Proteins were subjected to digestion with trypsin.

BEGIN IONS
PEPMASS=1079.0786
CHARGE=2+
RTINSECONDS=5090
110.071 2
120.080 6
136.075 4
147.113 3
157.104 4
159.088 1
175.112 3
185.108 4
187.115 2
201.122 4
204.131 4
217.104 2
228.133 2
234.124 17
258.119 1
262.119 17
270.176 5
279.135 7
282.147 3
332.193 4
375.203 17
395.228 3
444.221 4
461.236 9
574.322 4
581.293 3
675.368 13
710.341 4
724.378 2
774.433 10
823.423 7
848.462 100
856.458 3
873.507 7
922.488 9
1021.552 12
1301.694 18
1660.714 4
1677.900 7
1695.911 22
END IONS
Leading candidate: NFLSPPSIGEEIVVTIEQGK
How sure: 0.99
Alternatives: none in contention
Modified residues: none
Formula: C97H157N23O32
Intensity explained: 78%
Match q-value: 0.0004
Fragment ions:
immonium F 120.080
y1 147.113
int LS 201.122
a2 234.124
b2 262.119
int SPP 282.147
y3 332.193
b3 375.203
int LSPP 395.228
b4-H2O 444.221
y4 461.236
y5 574.322
int PPSIGE 581.293
y6 675.368
y7 774.433
y16++ 848.462
b8 856.458
y8 873.507
y12 1301.694
y16-H2O 1677.900
y16 1695.911